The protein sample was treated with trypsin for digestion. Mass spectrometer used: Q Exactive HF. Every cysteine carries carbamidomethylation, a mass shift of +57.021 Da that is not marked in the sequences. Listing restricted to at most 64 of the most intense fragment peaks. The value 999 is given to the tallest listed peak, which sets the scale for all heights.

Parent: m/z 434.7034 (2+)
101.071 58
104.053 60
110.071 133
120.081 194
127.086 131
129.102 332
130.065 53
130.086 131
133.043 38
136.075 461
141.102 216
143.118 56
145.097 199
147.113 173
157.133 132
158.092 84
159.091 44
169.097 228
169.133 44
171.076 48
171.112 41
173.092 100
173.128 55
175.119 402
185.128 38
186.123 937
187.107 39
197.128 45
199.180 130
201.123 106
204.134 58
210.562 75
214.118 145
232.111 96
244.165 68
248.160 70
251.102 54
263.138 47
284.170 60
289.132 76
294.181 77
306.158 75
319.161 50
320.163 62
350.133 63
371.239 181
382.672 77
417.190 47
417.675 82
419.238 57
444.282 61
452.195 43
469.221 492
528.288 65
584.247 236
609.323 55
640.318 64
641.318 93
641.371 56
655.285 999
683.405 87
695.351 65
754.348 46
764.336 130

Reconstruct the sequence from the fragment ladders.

Precursor at m/z 434.7034 and 2+, hence neutral mass 867.392 Da.

y ladder (C-terminus first), start = water + proton (19.018):
y1 175.119: +156.101 = R
y2 306.158: +131.039 = M
y3 469.221: +163.063 = Y
y4 584.247: +115.026 = D
y5 655.285: +71.038 = A
y6 754.348: +99.063 = V
What remains between the final y ion and the whole peptide (MH+)? 114.05 = N

Answer: the peptide is NVADYMR, with calculated mass 867.391 Da.

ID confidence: 0.99
Fragment annotation: {"175.119": "y1 +R", "306.158": "y2 +M", "469.221": "y3 +Y", "584.247": "y4 +D", "655.285": "y5 +A", "754.348": "y6 +V", "214.118": "b2 +NV", "158.092": "y1-NH3", "289.132": "y2-NH3", "452.195": "y3-NH3", "186.123": "a2", "143.118": "int. VA-CO", "171.112": "int. VA", "350.133": "int. ADY", "104.053": "imm M", "136.075": "imm Y"}